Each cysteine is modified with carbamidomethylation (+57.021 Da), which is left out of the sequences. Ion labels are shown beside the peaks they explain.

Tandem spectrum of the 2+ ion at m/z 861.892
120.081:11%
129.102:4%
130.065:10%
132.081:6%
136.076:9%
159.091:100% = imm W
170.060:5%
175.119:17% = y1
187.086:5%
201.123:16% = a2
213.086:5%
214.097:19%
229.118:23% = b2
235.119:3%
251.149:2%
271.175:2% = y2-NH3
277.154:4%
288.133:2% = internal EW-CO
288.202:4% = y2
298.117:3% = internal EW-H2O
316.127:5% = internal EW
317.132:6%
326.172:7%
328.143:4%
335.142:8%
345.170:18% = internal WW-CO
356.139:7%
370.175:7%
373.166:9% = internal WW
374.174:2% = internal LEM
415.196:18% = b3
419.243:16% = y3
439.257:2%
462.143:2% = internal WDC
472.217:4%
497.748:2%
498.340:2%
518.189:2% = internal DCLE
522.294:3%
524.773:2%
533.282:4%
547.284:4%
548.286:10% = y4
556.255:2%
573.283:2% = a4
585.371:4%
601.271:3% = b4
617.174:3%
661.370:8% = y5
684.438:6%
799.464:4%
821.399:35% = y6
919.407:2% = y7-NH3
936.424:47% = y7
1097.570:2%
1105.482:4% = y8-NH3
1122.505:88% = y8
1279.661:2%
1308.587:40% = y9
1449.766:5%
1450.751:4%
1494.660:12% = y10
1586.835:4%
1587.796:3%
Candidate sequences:
1) VEWWWDCLEMLR | secure, 99%
Modified residues: only the fixed ones; Molecular formula: C80H111N19O20S2; Cleavages seen: 10 of 11; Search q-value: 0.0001; Protein match: AT-rich interactive domain-containing protein 1A (ARID1A, O14497); Protein positions: 2046-2057; Observed mass: 1721.769 Da

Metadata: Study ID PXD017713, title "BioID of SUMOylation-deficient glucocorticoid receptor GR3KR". Sample organism: Homo sapiens. Experimental condition: strain: Flp-In 293 T-REx; material: cells; genotype: BirA*-GR3KR SUMOylation-deficient glucocorticoid receptor (K277,293,703R), tetracycline-inducible; treatment: dexamethasone; time: 6 h; extract: Strep-Tactin biotin pull-down. Proteins were cut into peptides with trypsin. Which instrument and fragmentation? LTQ Orbitrap Elite and HCD.